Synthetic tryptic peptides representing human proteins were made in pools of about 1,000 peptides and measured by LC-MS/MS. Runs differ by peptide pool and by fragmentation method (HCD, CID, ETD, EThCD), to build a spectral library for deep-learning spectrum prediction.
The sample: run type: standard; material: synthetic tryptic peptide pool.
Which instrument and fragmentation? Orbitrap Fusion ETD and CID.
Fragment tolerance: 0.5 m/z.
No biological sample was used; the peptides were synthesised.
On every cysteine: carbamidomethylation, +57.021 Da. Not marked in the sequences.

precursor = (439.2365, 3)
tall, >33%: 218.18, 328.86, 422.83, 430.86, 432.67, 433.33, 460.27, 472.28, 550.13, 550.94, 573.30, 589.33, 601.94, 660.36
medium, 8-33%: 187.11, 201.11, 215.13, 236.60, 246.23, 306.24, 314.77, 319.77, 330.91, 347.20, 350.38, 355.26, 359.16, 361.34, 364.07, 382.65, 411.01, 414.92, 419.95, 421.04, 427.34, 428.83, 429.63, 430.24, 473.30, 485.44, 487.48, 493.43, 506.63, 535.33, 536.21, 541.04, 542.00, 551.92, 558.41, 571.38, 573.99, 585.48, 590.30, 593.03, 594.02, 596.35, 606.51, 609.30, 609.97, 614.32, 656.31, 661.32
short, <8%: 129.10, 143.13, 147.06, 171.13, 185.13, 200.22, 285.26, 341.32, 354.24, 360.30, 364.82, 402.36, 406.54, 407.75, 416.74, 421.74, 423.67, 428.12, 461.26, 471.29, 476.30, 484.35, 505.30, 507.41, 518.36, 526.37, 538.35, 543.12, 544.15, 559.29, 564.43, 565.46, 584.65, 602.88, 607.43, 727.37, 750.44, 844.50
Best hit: LSRDPSAELEAK, confident, 99%
Elemental formula: C55H94N16O21; Theoretical neutral mass: 1314.6779 Da; Precursor mass error: +7.4 ppm; Intensity explained: 46%; Cleavages seen: 9 of 11; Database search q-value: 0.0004; Measured neutral mass: 1314.688 Da; Order not shown by the fragments: R3-D4, P5-S6
Fragment ions:
y(1)-H2O 129.10
y(1) 147.06
b(2) 201.11
y(2) 218.18
b(4)^2 236.60
b(6)-H2O^2 319.77
b(6)^2 328.86
y(6)^2 330.91
y(3) 347.20
y(8)^2 422.83
b(8)^2 428.83
parent-H2O^3 433.33
y(4) 460.27
y(4) isotope 461.26
b(4) 472.28
b(4) isotope 473.30
b(9)^2 485.44
b(10)^2 550.13
y(10)^2 558.41
b(11)^2 585.48
y(5) 589.33
y(5) isotope 590.30
y(11)^2 601.94
b(6) 656.31
y(6) 660.36
y(6) isotope 661.32
b(7) 727.37
y(8) 844.50